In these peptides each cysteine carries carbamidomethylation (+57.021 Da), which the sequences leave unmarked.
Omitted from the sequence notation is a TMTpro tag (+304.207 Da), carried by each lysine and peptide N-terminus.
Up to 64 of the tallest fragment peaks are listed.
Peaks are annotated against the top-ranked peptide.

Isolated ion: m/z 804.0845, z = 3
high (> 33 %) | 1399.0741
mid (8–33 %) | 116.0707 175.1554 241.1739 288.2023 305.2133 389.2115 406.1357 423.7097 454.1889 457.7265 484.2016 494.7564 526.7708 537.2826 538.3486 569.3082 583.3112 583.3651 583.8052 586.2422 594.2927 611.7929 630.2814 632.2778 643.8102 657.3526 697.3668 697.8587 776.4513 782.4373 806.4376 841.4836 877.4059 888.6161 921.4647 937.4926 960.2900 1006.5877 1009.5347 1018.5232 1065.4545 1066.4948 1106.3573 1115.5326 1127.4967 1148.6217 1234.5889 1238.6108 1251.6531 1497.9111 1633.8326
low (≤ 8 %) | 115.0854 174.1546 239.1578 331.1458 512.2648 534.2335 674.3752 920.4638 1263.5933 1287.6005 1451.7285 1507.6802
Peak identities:
y2 +LR: 288.2023
y8: 920.4638
y15: 1633.8326
b5^2: 389.2115
b8^2 +TSS: 526.7708
b9^2 +L: 583.3112
b11^2 +ID: 697.3668
y10-NH3: 1115.5326
whole tag: 305.2133
Potential peptides:
1. RGSGDTSSLIDPDTSLSELR	fairly confident, 90%
Precursor error: +0.4 ppm
Matched intensity: 16%
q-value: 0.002
Protein's organism: Homo sapiens
Observed mass: 2409.232 Da
Residues the ladder does not order: R1-D5, T6-S8, I10-D11, D13-E18, L19-R20

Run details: The sample derives from Homo sapiens. Sample details: run type: fraction series; material: spinal cord tissue; extract: high-pH reversed-phase peptide fraction; fraction: 54. The digestion used trypsin. Instrument: Orbitrap Astral, HCD.